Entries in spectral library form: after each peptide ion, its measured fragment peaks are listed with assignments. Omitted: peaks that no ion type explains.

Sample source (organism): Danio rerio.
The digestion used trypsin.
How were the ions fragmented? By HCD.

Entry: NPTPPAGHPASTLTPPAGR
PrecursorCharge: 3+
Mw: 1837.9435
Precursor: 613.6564
mzs: [167.093, 169.097, 171.113, 175.119, 181.098, 184.108, 195.077, 195.088, 195.113, 199.108, 212.104, 226.119, 249.146, 256.130, 266.125, 266.151, 295.141, 296.125, 313.151, 323.172, 363.178, 386.691, 400.231, 460.231, 480.257, 497.284, 509.608, 525.292, 534.298, 593.820, 598.332, 602.826, 666.854, 706.381, 711.416, 715.383, 754.904, 763.909, 772.376, 812.464, 814.433, 899.497, 970.534, 1049.577, 1067.587, 1204.646, 1261.668, 1332.706, 1429.763]
intensities: [3, 4, 11, 4, 4, 6, 30, 2, 1, 8, 42, 2, 15, 2, 2, 3, 2, 11, 10, 4, 12, 1, 10, 25, 5, 48, 2, 2, 3, 3, 23, 3, 3, 3, 9, 25, 5, 100, 2, 7, 5, 18, 9, 2, 60, 2, 2, 3, 5]
annotation: ["int GH-CO", "int PA", "int PT-CO", "y1+", "int PT-H2O", "a2+", "b2-NH3+", "int GH", "int PP", "int PT", "b2+", "int PAG", "y5++", "int PAS", "int AGH", "int PPA", "b3-H2O+", "b3-NH3+", "b3+", "int PPAG", "int PAGH", "b8++", "y4+", "int PPAGH", "y5-NH3+", "y5+", "y16+++", "y11-H2O++", "y11++", "y12-H2O++", "y6+", "y12++", "y14++", "y15-H2O++", "y7+", "y15++", "y16-H2O++", "y16++", "b8+", "y8+", "y17++", "y9+", "y10+", "y11-H2O+", "y11+", "y12+", "y13+", "y14+", "y15+"]
ID confidence: 99%

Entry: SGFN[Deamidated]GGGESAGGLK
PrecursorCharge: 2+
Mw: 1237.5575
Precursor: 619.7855
mzs: [129.103, 130.087, 145.061, 147.113, 230.079, 244.093, 260.197, 274.119, 292.130, 317.218, 320.125, 374.240, 407.158, 445.278, 474.228, 532.310, 547.761, 661.354, 718.374, 775.396, 832.418, 929.434, 930.424, 947.445, 1076.500, 1094.518]
intensities: [89, 20, 11, 28, 2, 8, 2, 2, 6, 5, 4, 15, 2, 9, 4, 20, 9, 6, 16, 30, 37, 13, 8, 100, 2, 3]
annotation: ["y1-H2O+", "y1-NH3+", "b2+", "y1+", "int N[Deamidated]GG", "int GGE", "y2+", "b3-H2O+", "b3+", "y3+", "int GFN[Deamidated]", "y4+", "b4+", "y5+", "y11++", "y6+", "y12++", "y7+", "y8+", "y9+", "y10+", "y11-H2O+", "y11-NH3+", "y11+", "y12-H2O+", "y12+"]
ID confidence: 99%